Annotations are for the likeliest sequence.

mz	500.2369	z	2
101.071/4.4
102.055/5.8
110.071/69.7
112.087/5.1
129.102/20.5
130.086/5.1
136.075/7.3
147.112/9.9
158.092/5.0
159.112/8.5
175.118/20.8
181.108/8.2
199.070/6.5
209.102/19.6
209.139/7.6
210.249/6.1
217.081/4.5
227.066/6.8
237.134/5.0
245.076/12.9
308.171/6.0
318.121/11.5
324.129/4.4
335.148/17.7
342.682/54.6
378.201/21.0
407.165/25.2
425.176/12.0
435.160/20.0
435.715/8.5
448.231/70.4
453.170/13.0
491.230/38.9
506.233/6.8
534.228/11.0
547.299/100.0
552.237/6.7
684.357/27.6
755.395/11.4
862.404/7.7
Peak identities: 102.055 = a1, 110.071 = Imm-H, 112.087 = Imm-R-17, 158.092 = y1-17, 175.118 = y1, 181.108 = internal AH-28, 209.102 = internal AH, 209.139 = internal HV-28, 217.081 = a2, 227.066 = b2-18, 237.134 = internal HV, 245.076 = b2, 308.171 = internal AHV, 318.121 = y2-17, 324.129 = internal DAH, 335.148 = y2, 342.682 = y5^2, 378.201 = y6^2, 425.176 = a4, 435.160 = b4-18, 435.715 = y7^2, 448.231 = y3, 453.170 = b4, 491.230 = parent-18^2, 534.228 = b5-18, 547.299 = y4, 552.237 = b5, 684.357 = y5, 755.395 = y6
First choice: EDAHVIC[Carbamidomethyl]R
ID confidence: 0.99
Modified residues: carbamidomethylation on C7; Monoisotopic mass: 998.4604 Da; Intensity explained: 85%; Backbone bonds with an ion: 7 of 7; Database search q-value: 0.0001; Precursor neutral mass: 998.459 Da; Order not shown by the fragments: none

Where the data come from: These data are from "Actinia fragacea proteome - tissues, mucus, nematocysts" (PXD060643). The specimen is from Actinia fragacea. Sample details: extract: SDT buffer protein extract, trypsin digest. Proteolysis: trypsin. The fragmentation method was HCD, and the measurements were made on Q Exactive HF.